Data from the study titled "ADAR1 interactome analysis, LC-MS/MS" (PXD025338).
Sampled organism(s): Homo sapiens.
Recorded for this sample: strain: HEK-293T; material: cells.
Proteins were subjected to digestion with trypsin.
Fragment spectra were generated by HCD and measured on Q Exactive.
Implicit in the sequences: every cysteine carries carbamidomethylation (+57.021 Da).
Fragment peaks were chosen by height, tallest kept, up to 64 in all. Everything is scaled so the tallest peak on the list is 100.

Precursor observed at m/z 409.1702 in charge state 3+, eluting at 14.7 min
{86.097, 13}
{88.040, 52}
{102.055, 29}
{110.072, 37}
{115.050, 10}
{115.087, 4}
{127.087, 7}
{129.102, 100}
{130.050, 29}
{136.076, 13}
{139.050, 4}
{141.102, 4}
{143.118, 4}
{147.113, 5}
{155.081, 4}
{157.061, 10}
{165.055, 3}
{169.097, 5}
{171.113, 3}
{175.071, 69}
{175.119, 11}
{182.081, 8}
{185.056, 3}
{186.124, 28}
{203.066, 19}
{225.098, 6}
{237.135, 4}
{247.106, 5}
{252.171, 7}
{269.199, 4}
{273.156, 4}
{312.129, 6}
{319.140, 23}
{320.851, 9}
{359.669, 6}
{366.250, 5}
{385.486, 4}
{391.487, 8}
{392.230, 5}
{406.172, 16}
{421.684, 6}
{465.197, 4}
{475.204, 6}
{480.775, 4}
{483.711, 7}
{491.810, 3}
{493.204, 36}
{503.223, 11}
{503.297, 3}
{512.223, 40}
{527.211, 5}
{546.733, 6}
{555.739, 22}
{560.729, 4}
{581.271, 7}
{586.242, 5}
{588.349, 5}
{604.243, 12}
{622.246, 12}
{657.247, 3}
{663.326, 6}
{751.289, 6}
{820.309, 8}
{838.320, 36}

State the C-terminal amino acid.
That is tyrosine (Y).

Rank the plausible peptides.
1. DSGKSEESSHY - 99%

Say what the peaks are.
182.081 = y1, 319.140 = y2, 406.172 = y3, 493.204 = y4, 247.106 = y4++, 622.246 = y5, 751.289 = y6, 838.320 = y7, 483.711 = y8++, 512.223 = y9++, 555.739 = y10++, 203.066 = b2, 820.309 = y7-H2O, 546.733 = y10-H2O++, 185.056 = b2-H2O, 586.242 = b6-H2O, 88.040 = a1, 175.071 = a2, 186.124 = GK internal, 225.098 = SH internal, 273.156 = SGK internal, 312.129 = SSH internal, 102.055 = imm E, 110.072 = imm H, 136.076 = imm Y

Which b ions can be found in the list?
b2.

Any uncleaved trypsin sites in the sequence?
Missed cleavage count: 1; located after K4.

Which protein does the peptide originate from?
Double-stranded RNA-specific adenosine deaminase (ADAR, P55265), residues 577 to 587.

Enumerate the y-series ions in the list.
y1, y2, y3, y4, y5, y6, y7, y8, y9 and y10.